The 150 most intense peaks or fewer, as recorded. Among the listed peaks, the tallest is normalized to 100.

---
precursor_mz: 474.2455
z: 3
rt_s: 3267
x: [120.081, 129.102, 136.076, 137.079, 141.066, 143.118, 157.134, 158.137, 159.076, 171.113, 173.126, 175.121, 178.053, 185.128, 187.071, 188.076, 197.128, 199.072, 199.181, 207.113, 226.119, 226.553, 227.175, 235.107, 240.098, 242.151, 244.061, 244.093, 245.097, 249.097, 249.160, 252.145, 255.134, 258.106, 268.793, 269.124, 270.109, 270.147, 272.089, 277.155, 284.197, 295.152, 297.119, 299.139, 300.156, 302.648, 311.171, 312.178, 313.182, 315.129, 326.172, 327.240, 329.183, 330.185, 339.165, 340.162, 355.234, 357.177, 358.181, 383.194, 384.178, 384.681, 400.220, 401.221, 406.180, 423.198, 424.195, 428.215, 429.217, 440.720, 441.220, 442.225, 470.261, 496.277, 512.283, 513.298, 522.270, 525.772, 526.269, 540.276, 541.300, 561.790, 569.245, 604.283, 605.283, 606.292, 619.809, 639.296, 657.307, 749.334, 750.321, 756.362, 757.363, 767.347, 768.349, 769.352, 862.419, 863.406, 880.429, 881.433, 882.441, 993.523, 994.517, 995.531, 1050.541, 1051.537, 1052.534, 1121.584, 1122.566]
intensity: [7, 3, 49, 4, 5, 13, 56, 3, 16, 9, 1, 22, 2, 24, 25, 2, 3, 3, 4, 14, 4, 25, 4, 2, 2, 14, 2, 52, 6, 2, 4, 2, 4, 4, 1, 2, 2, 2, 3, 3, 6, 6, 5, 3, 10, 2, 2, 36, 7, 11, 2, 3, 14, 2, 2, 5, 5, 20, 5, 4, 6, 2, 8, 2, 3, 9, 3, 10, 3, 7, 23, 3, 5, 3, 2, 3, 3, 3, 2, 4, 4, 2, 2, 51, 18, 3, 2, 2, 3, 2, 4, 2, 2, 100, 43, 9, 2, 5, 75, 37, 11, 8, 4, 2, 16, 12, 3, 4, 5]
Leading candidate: LADAGLLYYEHR (confidence 99%)
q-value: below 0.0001
Measured neutral mass: 1419.715 Da
Order not shown by the fragments: L1-A2
Labelled peaks: 136.08 is imm Y; 137.08 is imm Y isotope; 143.12 is internal GL-CO; 157.13 is a2; 158.14 is a2 isotope; 159.08 is internal AD-CO; 171.11 is internal GL; 175.12 is y1; 185.13 is b2; 187.07 is internal AD; 188.08 is internal AD isotope; 199.18 is internal LL-CO; 227.18 is internal LL; 242.15 is internal AGL; 244.09 is internal DAG; 245.10 is internal DAG isotope; 249.16 is internal LY-CO; 277.16 is internal LY; 284.20 is internal GLL; 295.15 is y2-NH3; 300.16 is b3; 302.65 is y4++; 312.18 is y2; 313.18 is y2 isotope; 315.13 is internal ADAG; 355.23 is internal AGLL; 357.18 is internal DAGL; 358.18 is internal DAGL isotope; 384.18 is y5++; 384.68 is y5++ isotope; 400.22 is a5; 401.22 is a5 isotope; 424.20 is y3-NH3; 428.22 is b5; 429.22 is b5 isotope; 440.72 is y6++; 441.22 is y3; 442.23 is y3 isotope; 525.77 is y8++; 526.27 is y8++ isotope; 541.30 is b6; 604.28 is y4; 605.28 is y4 isotope; 606.29 is y4 2nd isotope; 749.33 is y5-H2O; 750.32 is y5-NH3; 767.35 is y5; 768.35 is y5 isotope; 769.35 is y5 2nd isotope; 862.42 is y6-H2O; 863.41 is y6-NH3; 880.43 is y6; 881.43 is y6 isotope; 882.44 is y6 2nd isotope; 993.52 is y7; 1050.54 is y8; 1051.54 is y8 isotope; 1052.53 is y8 2nd isotope; 1121.58 is y9

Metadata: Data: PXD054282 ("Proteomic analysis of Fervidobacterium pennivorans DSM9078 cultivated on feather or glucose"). The sample comes from Fervidobacterium pennivorans DSM 9078. The sample: strain: DSM 9078; genome: CP003260. Peptides were generated by digestion with trypsin. Data acquired on Orbitrap Exploris 480.